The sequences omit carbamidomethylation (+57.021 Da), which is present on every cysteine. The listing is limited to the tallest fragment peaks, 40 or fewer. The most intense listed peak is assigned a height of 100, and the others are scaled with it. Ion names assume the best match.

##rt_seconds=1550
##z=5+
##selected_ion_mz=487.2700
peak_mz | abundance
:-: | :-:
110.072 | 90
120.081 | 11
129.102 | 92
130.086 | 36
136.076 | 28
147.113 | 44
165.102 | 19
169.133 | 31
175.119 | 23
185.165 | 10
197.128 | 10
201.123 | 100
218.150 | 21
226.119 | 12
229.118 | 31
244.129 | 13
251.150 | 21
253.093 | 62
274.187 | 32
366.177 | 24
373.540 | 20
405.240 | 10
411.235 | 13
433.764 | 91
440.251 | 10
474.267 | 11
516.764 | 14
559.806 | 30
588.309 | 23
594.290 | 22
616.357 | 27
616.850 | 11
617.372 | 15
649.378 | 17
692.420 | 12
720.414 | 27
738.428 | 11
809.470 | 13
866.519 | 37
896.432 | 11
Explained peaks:
175.119: y1
274.187: y2
474.267: y4
588.309: y5
896.432: y8
197.128: b2
440.251: b4
169.133: a2
110.072: H immonium
136.076: Y immonium
Rank 1: PVDKIVLQKYHTINGHNAEVR at M+1
Posterior probability: 0.90
Modified residues: none; Chemical formula: C108H175N33O31; Theoretical neutral mass: 2430.3132 Da; Cleavages seen: 7 of 20

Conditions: Organism(s): Homo sapiens. Peptide fragmentation: HCD.